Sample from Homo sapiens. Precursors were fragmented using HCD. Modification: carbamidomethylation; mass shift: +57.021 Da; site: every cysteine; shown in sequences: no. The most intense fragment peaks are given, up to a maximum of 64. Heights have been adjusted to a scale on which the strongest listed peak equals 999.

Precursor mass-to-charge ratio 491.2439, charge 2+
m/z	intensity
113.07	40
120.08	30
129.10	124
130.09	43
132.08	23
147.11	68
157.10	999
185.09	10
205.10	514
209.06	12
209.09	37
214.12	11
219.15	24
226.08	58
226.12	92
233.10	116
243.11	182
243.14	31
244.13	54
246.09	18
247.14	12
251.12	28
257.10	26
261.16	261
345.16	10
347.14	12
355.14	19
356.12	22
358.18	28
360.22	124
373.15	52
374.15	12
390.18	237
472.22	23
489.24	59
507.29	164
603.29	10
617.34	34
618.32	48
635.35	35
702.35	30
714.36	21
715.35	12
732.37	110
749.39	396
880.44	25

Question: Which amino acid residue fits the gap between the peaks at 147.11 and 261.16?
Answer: Spacing 114.05 -> asparagine (N), residue mass 114.04.

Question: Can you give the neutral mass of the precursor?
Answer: Mass (neutral) 980.473 Da, computed as (m/z − 1.00728) × 2.

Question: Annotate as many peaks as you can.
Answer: 147.11 -> y1+, 261.16 -> y2+, 360.22 -> y3+, 507.29 -> y4+, 635.35 -> y5+, 749.39 -> y6+, 880.44 -> y7+, 233.10 -> b2+, 347.14 -> b3+, 129.10 -> y1-H2O+, 130.09 -> y1-NH3+, 243.14 -> y2-H2O+, 244.13 -> y2-NH3+, 618.32 -> y5-NH3+, 732.37 -> y6-NH3+, 205.10 -> a2+, 214.12 -> internal-VN, 219.15 -> internal-FV-CO, 243.11 -> internal-NQ, 246.09 -> internal-MN, 247.14 -> internal-FV, 374.15 -> internal-MNQ, 390.18 -> internal-NQF, 489.24 -> internal-NQFV, 120.08 -> immonium F

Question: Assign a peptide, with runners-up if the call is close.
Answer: TMNQFVNK, very strong, 99%

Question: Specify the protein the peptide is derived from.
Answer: COP9 signalosome complex subunit 6 (COPS6, Q7L5N1), residues 301 to 308.

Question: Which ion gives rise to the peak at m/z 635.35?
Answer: m/z 635.35 is labelled y5+, which refers to the last 5 residues (QFVNK), charge 1+.

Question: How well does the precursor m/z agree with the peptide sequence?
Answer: -1.7 ppm, based on a calculated m/z of 491.2448.